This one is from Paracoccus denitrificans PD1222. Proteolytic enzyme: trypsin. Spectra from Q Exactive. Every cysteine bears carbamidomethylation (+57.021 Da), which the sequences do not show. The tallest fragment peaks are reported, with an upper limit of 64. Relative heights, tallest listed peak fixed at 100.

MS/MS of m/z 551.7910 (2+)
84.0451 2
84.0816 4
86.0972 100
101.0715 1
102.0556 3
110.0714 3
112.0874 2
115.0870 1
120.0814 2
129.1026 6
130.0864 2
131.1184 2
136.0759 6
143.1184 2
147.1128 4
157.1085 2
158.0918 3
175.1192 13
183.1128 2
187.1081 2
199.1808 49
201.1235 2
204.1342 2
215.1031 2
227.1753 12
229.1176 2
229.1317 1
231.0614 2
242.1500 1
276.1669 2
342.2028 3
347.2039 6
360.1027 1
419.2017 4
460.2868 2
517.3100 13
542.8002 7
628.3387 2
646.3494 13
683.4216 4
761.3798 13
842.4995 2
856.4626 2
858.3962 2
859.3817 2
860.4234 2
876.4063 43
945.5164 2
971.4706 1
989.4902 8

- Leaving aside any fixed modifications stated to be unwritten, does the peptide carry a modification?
  The answer is no.

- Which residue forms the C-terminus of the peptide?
  Arginine, symbol R.

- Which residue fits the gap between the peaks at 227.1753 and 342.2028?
  Taking the difference yields 115.0275, in agreement with aspartate (D), residue mass 115.0269.

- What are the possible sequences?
  LLDDEGIATR (prob. 99%)

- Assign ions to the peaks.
  imm. E-H2O 84.0451, imm. L/I 86.0972, imm. E 102.0556, imm. R-NH3 112.0874, y1-H2O 157.1085, y1-NH3 158.0918, y1 175.1192, a2 199.1808, LD-CO internal 201.1235, b2 227.1753, LD internal 229.1176, DD internal 231.0614, GIA internal 242.1500, y2 276.1669, b3 342.2028, y3 347.2039, DDE internal 360.1027, y4 460.2868, y5 517.3100, y6-H2O 628.3387, y6 646.3494, y7 761.3798, y8-H2O 858.3962, y8-NH3 859.3817, y8 876.4063, y9-H2O 971.4706, y9 989.4902

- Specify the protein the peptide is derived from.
  AMP-dependent synthetase and ligase (Pden_3230, A1B717), residues 279 to 288.

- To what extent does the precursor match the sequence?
  Computed m/z 551.7906, giving +0.8 ppm error.